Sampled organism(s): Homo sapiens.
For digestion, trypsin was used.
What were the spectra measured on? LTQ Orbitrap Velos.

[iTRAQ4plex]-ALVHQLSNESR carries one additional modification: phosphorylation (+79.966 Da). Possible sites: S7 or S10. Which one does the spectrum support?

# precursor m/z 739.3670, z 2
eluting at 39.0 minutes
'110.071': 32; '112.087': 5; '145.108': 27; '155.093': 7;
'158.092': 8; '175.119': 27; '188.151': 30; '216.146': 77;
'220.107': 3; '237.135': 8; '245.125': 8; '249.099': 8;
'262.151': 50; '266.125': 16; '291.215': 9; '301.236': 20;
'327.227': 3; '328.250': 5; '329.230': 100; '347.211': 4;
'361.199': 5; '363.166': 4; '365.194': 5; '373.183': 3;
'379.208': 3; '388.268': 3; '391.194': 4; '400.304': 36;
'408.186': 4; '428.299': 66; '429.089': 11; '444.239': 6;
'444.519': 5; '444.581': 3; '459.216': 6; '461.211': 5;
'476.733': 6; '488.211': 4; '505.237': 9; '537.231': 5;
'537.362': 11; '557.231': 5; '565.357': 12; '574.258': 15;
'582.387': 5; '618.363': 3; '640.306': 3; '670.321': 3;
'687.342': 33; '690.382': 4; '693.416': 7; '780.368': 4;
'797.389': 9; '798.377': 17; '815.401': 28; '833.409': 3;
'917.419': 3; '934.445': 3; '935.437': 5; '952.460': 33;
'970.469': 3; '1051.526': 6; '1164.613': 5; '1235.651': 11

It is on S7, making the peptide [iTRAQ4plex]-ALVHQLS[Phospho]NESR. Localization to S7 is in line with y2 at 262.151, y3 at 391.194 and y4 at 505.237; localization to S10 is not.

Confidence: 99%
Identified fragments: immonium H 110.07, immonium R-NH3 112.09, intact tag 145.11, y1-NH3 158.09, y1 175.12, a1 188.15, b1 216.15, int VH 237.14, y2-NH3 245.13, y2 262.15, int HQ 266.13, a2 301.24, b2 329.23, b5(2+) 347.21, int VHQ 365.19, y3-H2O 373.18, int HQL 379.21, y3 391.19, a3 400.30, b3 428.30, y8-H3PO4(2+) 476.73, y4-NH3 488.21, y4 505.24, a4 537.36, b4 565.36, y5-H3PO4 574.26, y6-H3PO4 687.34, precursor-H3PO4(2+) 690.38, b5 693.42, y7-H3PO4 815.40, y8-H3PO4 952.46, y9-H3PO4 1051.53, y10-H3PO4 1164.61